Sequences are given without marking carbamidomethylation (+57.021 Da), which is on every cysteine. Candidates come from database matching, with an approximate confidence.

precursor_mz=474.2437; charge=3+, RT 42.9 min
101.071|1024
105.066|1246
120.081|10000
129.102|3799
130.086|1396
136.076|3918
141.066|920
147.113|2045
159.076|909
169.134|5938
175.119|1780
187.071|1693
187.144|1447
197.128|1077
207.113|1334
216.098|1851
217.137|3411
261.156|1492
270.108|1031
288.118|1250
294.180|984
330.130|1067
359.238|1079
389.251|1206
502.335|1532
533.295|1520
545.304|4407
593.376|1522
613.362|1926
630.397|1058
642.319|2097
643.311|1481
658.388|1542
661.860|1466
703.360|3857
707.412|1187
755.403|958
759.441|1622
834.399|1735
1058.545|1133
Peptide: FSQSTYGDKLFK
Match confidence: 0.90
Mods: none
Formula: C66H97N15O20
Error: +4.1 ppm
Share of listed intensity explained: 33%
Bonds covered: 4 of 11
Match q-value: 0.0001
Observed mass: 1419.709 Da
Annotated peaks:
101.071 immonium Q
120.081 immonium F
129.102 y1-H2O
130.086 y1-NH3
136.076 immonium Y
147.113 y1
207.113 a2
294.180 y2
707.412 y6
1058.545 y9

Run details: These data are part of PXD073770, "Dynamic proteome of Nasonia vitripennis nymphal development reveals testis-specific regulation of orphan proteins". The sample was obtained from Nasonia vitripennis. Protease for the digest: trypsin. The peptides were measured on Q Exactive HF.